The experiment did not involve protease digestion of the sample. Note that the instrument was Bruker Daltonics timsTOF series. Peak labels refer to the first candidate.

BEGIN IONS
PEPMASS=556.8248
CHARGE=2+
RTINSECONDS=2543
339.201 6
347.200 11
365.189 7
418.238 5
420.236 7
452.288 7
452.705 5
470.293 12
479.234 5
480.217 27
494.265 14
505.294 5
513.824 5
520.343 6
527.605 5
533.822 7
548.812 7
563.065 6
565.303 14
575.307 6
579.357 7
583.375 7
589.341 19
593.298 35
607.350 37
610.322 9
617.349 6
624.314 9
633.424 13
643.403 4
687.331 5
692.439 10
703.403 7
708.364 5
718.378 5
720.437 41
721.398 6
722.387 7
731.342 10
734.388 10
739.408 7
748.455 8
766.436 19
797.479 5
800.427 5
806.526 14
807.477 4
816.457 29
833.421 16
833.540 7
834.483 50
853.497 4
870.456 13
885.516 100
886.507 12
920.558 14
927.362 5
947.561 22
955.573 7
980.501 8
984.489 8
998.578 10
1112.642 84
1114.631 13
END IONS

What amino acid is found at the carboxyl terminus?
Residue: phenylalanine (F).

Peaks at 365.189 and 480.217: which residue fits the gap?
Delta = 115.028; match: aspartate (D) (residue mass 115.027).

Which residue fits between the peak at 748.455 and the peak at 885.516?
A gap of 137.061 fits histidine (H), residue mass 137.059.

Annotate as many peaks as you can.
y4: 520.343
y5 +I: 633.424
y6 +D: 748.455
y7 +H: 885.516
y8 +I: 998.578
b3 +NIH: 365.189
b4 +D: 480.217
b5 +I: 593.298
b6 +K: 721.398
b7 +L: 834.483
b8 +L: 947.561
b6-H2O: 703.403
b7-H2O: 816.457
a5: 565.303
prec: 1112.642
int. DIKL: 470.293
int. HDIK: 494.265
y7 13C: 886.507

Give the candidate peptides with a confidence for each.
1. NIHDIKLLF (prob. 99%)

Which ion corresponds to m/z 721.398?
m/z 721.398 is due to b6, that is, the first 6 residues (NIHDIK), charge 1+.

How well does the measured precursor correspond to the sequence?
Error -3.5 ppm vs. calculated m/z 556.8268.